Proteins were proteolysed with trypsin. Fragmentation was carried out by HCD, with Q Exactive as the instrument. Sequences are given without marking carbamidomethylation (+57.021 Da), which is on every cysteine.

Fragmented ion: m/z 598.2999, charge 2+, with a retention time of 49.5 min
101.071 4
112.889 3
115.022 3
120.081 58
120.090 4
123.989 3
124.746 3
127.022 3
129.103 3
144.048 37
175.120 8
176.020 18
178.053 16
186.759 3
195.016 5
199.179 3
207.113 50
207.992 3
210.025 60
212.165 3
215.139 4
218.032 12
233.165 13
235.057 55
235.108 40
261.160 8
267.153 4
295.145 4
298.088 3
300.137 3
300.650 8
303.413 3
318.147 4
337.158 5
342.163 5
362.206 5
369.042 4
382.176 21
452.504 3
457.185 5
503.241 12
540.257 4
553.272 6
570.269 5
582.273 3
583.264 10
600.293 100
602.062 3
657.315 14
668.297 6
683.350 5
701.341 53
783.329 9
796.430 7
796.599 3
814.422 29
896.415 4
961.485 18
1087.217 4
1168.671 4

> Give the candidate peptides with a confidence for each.
SFFLTPPCAR
Probability correct: 0.99

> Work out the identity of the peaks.
y1 +R: 175.120
y4 +PCA: 503.241
y5 +P: 600.293
y5²⁺: 300.650
y6 +T: 701.341
y7 +L: 814.422
y8 +F: 961.485
b2 +SF: 235.108
b3 +F: 382.176
y5-NH3: 583.264
y6-H2O²⁺: 342.163
a2: 207.113
int LT: 215.139
int FL-CO: 233.165
int FL: 261.160
int FF: 295.145
int FLT: 362.206
immonium F: 120.081